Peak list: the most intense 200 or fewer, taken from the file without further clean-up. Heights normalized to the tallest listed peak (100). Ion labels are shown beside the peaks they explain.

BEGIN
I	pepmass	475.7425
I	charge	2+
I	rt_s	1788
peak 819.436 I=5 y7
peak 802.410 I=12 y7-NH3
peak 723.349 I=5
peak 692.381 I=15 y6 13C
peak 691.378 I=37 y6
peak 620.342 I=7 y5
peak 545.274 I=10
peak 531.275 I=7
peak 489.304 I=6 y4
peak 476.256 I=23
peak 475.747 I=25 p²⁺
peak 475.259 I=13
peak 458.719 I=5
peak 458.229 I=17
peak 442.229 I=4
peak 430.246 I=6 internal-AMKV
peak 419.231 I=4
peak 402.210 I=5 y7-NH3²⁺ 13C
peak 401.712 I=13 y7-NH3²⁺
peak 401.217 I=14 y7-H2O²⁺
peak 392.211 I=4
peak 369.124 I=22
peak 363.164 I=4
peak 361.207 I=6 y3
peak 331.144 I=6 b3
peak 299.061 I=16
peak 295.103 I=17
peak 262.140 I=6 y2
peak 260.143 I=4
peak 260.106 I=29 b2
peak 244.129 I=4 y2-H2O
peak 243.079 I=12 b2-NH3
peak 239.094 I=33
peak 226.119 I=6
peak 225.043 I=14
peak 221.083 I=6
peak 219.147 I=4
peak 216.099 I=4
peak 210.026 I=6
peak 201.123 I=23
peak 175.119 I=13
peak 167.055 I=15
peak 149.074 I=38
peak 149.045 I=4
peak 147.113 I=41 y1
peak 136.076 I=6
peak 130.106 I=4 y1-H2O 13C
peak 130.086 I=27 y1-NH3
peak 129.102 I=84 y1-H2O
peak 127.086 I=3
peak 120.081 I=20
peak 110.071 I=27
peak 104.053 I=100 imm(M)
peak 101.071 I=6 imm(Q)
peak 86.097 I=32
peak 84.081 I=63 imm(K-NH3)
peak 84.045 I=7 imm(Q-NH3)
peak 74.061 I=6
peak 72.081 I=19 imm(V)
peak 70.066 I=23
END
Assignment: MQAMKVDK 0.99
Modified residues: none | Chemical formula: C39H71N11O12S2 | Monoisotopic mass: 949.4725 Da | Error: -2.2 ppm | Explained intensity: 56% | Neutral mass: 949.470 Da

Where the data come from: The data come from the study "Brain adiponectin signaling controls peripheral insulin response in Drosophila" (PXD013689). This one is from Drosophila melanogaster. Sample details: material: whole larvae lysate; extract: anti-Myc immunoprecipitation. Cleavage enzyme: trypsin. Measured on Q Exactive.